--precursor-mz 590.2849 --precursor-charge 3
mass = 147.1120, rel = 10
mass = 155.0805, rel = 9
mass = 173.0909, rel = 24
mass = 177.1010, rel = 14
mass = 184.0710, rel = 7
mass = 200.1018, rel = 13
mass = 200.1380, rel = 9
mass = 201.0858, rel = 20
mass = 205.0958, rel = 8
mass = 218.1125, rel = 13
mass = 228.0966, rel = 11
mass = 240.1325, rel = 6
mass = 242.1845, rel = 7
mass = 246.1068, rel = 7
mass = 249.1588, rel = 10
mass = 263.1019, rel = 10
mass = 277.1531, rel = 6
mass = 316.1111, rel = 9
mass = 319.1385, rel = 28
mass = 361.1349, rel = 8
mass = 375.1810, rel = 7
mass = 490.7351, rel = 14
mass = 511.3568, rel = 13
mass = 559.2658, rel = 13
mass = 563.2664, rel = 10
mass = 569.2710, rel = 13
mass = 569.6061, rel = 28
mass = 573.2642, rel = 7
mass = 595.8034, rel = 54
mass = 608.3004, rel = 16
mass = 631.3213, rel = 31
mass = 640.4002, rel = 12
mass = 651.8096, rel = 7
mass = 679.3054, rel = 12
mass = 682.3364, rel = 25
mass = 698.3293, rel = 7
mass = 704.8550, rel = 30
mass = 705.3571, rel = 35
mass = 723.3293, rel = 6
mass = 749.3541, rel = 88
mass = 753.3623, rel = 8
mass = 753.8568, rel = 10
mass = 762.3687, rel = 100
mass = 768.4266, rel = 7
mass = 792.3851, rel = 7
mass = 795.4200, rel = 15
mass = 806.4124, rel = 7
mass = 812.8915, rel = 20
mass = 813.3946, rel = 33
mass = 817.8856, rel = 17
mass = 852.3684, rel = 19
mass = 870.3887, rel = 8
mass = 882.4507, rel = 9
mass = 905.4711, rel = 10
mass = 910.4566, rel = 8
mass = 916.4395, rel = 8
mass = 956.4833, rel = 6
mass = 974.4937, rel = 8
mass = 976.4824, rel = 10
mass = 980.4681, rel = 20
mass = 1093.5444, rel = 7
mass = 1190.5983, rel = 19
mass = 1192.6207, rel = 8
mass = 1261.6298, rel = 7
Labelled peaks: {"y13++": 762.3687, "y10++": 595.8034, "y12++ isotope": 705.3571, "y14++ isotope": 813.3946, "y11++": 631.3213, "y12++": 704.8550, "y8": 980.4681, "y14++": 812.8915, "y7": 852.3684, "y10": 1190.5983, "y5": 608.3004, "y8++": 490.7351, "a2": 218.1125, "b2-H2O": 228.0966, "y13-NH3++": 753.8568, "y1": 147.1120, "y13-H2O++": 753.3623, "b3": 361.1349, "y9": 1093.5444, "y11": 1261.6298, "b2": 246.1068, "y6": 723.3293}
Call: [Carbamidomethyl]-STDFAPIKEDFGQEK 0.75 / something unlisted 0.25
Measured neutral mass: 1767.833 Da

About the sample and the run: Source organism: Homo sapiens. Proteolysis: trypsin. Acquisition details: instrument Orbitrap Fusion Lumos, fragmentation HCD.